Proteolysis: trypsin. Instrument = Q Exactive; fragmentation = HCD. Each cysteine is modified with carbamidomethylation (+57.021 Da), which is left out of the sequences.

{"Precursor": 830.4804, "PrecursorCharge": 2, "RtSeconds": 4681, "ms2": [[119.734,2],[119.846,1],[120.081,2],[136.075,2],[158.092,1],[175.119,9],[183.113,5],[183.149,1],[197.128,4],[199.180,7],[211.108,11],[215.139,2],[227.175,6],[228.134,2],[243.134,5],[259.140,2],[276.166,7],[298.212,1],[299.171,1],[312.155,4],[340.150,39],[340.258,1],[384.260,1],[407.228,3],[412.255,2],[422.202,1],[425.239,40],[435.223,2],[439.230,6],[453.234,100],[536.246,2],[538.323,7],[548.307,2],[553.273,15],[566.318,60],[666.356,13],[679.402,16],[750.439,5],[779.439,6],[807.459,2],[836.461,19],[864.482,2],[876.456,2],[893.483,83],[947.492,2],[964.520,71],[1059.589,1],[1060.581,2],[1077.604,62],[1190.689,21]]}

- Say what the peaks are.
  453.234 (b4-NH3+), 893.483 (y8+), 964.520 (y9+), 1077.604 (y10+), 566.318 (b5-NH3+), 340.150 (b3-NH3+), 1190.689 (y11+), 836.461 (y7+), 679.402 (b6-NH3+), 553.273 (y4+), 666.356 (y5+), 211.108 (b2-NH3+), 175.119 (y1+), 276.166 (y2+), 199.180 (int II-CO), 439.230 (y3+), 779.439 (y6+), 227.175 (int II), 750.439 (b7-NH3+), 243.134 (int EI), 215.139 (int EI-CO), 864.482 (b9-NH3+), 536.246 (y4-NH3+), 947.492 (y9-NH3+), 876.456 (y8-NH3+), 807.459 (b8-NH3+), 136.075 (imm(Y)), 228.134 (b2+), 1060.581 (y10-NH3+), 259.140 (y2-NH3+), 299.171 (int LAGG), 298.212 (int ILA), 158.092 (y1-NH3+), 1059.589 (y10-H2O+), 340.258 (int IIL), 422.202 (y3-NH3+)

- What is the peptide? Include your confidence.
  QVEIILAGGLLNYTR 99%

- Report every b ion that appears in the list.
  b2.

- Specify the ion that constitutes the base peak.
  m/z 453.234 = b4-NH3+; the first 4 residues (QVEI), charge 1+ after loss of ammonia.